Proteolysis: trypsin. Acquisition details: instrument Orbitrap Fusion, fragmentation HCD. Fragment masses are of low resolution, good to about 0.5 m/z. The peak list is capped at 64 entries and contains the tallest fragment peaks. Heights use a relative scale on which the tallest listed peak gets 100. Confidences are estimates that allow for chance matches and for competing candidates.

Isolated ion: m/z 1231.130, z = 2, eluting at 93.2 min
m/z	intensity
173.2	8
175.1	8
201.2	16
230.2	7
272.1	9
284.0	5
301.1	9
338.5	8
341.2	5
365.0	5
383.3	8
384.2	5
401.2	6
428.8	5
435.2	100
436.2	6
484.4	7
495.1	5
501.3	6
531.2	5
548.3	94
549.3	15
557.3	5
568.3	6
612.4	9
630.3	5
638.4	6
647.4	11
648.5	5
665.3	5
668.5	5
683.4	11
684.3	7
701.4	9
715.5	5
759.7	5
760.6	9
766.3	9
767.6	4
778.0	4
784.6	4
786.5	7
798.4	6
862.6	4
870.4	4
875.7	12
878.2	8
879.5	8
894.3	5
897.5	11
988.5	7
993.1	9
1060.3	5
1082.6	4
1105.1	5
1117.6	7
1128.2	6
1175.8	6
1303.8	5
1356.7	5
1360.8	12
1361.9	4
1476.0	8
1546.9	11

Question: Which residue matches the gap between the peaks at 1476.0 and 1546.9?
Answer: Observed 70.9, residue mass 71.0, matched to alanine (A).

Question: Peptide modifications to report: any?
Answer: No modification to report.

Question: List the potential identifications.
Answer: TVAETQATLADGADEIDLVLPYR
Reliability: high, 99%
Not ruled out: none

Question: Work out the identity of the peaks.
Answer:
| m/z | ion |
|---|---|
| 175.1 | y1 |
| 338.5 | y2 |
| 435.2 | y3 |
| 548.3 | y4 |
| 647.4 | y5 |
| 760.6 | y6 |
| 875.7 | y7 |
| 988.5 | y8 |
| 1117.6 | y9 |
| 1303.8 | y11 |
| 1360.8 | y12 |
| 1476.0 | y13 |
| 1546.9 | y14 |
| 201.2 | b2 |
| 272.1 | b3 |
| 401.2 | b4 |
| 630.3 | b6 |
| 701.4 | b7 |
| 383.3 | b4-H2O |
| 484.4 | b5-H2O |
| 612.4 | b6-H2O |
| 683.4 | b7-H2O |
| 784.6 | b8-H2O |
| 897.5 | b9-H2O |
| 173.2 | a2 |
| 436.2 | y3 M+1 |
| 549.3 | y4 M+1 |
| 648.5 | y5 M+1 |
| 1361.9 | y12 M+1 |